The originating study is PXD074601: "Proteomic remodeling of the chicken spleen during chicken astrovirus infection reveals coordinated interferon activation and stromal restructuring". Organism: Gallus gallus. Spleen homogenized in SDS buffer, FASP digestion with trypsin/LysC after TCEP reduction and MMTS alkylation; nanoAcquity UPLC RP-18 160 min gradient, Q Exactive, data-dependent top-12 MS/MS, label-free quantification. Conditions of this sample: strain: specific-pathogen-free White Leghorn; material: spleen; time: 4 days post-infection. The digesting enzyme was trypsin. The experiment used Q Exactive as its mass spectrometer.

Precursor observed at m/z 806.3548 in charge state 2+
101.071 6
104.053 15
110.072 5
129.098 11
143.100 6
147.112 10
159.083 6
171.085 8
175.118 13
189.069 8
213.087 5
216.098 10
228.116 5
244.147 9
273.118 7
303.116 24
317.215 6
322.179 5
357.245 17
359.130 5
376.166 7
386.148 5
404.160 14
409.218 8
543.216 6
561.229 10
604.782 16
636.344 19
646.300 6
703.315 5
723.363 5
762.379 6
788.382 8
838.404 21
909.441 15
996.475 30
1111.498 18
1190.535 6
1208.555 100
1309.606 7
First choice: MGNTPDSASDNLSFR
ID confidence: 0.99
Mods: none
Elemental formula: C65H102N20O26S
Monoisotopic mass: 1610.6995 Da
Explained intensity: 73%
From protein: Inactive C-alpha-formylglycine-generating enzyme 2 (SUMF2, A0A8V1AJR1)
Location: 290-304
Fragment ions: 104.05 is imm M, 175.12 is y1+, 189.07 is b2+, 213.09 is internal PD, 216.10 is internal NT, 273.12 is internal GNT, 303.12 is b3+, 376.17 is a4+, 386.15 is b4-H2O+, 404.16 is b4+, 409.22 is y3+, 604.78 is y11++, 636.34 is y5+, 646.30 is y12-H2O++, 703.32 is y13-H2O++, 838.40 is y7+, 909.44 is y8+, 996.48 is y9+, 1111.50 is y10+, 1190.54 is y11-H2O+, 1208.56 is y11+, 1309.61 is y12+